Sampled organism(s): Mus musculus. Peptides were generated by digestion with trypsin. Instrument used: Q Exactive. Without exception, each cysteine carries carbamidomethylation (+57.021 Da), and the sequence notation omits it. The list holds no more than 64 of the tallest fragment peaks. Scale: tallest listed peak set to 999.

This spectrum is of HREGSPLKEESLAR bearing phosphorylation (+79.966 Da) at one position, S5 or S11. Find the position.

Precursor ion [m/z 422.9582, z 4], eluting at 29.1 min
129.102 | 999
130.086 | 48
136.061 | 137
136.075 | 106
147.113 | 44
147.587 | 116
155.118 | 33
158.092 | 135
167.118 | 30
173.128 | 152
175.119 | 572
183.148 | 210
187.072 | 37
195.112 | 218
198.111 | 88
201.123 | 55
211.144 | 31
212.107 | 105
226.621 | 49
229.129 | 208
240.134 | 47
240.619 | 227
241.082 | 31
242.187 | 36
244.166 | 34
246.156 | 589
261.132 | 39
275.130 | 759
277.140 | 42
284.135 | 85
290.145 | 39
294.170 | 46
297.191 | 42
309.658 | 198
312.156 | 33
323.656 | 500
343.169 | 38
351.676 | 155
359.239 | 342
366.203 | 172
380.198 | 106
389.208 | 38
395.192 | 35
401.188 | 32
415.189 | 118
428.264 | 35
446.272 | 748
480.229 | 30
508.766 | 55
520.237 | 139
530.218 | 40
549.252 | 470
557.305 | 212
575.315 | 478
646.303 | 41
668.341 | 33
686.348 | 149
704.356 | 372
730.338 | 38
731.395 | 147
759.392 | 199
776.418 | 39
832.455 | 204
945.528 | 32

Answer: S5 (HREGS(ph)PLKEESLAR). Localization to S5 is in line with y4 at 446.272, y5 at 575.315 and y6 at 704.356; localization to S11 is not.

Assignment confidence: high
Fragment annotation: 147.587 (b2++) | 158.092 (y1-NH3) | 173.128 (int(SL-CO)) | 175.119 (y1) | 183.148 (int(PL-CO)) | 187.072 (int(EG)) | 201.123 (int(SL)) | 211.144 (int(PL)) | 212.107 (b3++) | 229.129 (y2-NH3) | 240.619 (b4++) | 242.187 (int(LK)) | 246.156 (y2) | 275.130 (b5-H3PO4++) | 277.140 (b2-NH3) | 294.170 (b2) | 323.656 (b6-H3PO4++) | 343.169 (int(REG)) | 359.239 (y3) | 380.198 (b7-H3PO4++) | 415.189 (b10+++) | 428.264 (y4-H2O) | 446.272 (y4) | 480.229 (b4) | 508.766 (b9-H3PO4++) | 549.252 (b5-H3PO4) | 557.305 (y5-H2O) | 575.315 (y5) | 646.303 (b6-H3PO4) | 686.348 (y6-H2O) | 704.356 (y6) | 759.392 (b7-H3PO4) | 832.455 (y7) | 945.528 (y8)